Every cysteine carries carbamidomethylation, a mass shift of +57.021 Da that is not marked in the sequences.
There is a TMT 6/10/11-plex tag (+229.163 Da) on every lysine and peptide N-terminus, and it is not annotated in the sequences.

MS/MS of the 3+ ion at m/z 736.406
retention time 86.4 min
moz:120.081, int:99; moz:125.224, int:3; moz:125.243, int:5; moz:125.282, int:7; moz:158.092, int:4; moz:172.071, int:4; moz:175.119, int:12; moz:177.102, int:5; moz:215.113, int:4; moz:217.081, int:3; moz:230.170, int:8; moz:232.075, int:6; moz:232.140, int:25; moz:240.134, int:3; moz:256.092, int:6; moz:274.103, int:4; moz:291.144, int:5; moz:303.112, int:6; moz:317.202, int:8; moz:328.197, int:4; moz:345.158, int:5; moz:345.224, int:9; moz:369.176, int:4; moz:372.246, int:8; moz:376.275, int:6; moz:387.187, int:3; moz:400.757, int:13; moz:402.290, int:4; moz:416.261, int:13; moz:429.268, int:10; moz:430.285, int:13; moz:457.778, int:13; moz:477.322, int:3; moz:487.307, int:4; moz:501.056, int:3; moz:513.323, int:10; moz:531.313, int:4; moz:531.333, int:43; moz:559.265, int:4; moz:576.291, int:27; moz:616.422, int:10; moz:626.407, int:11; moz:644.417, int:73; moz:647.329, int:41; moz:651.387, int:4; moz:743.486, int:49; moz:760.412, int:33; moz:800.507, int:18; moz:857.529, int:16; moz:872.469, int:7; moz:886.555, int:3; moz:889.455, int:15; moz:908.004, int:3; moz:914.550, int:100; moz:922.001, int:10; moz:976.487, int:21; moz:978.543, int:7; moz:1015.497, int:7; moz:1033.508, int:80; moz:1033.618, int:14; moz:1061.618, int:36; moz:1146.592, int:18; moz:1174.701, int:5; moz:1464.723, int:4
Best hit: SITIVGGGFLGSELACALGR
Match confidence: secure, 99%
Modifications: only the fixed ones
Chemical formula: C94[13C]4H164N25[15N]O29S
Explained intensity: 87%
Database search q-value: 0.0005
Taxon: Gadus morhua
Precursor neutral mass: 2206.196 Da
Stretches of unproven order: none
Labelled peaks:
  175.119 y1 +R
  232.140 y2 +G
  345.224 y3 +L
  416.261 y4 +A
  576.291 y5 +C
  647.329 y6 +A
  760.412 y7 +L
  889.455 y8 +E
  976.487 y9 +S
  1033.508 y10 +G
  1146.592 y11 +L
  1464.723 y15
  317.202 b1 +S
  430.285 b2 +I
  531.333 b3 +T
  644.417 b4 +I
  743.486 b5 +V
  800.507 b6 +G
  857.529 b7 +G
  914.550 b8 +G
  1061.618 b9 +F
  1174.701 b10 +L
  158.092 y1-NH3
  215.113 y2-NH3
  328.197 y3-NH3
  559.265 y5-NH3
  1015.497 y10-H2O
  513.323 b3-H2O
  626.407 b4-H2O
  402.290 a2
  616.422 a4
  886.555 a8
  1033.618 a9
  172.071 GGG internal
  217.081 SE internal
  232.075 AC internal
  256.092 GSE-H2O internal
  274.103 GSE internal
  303.112 ACA internal
  345.158 LAC internal
  387.187 LGSE internal
  120.081 imm. F
  230.170 intact tag

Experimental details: Source organism: Gadus morhua. Sample details: material: liver. Enzyme used for proteolysis: trypsin. Spectra from Q Exactive, fragmentation method HCD.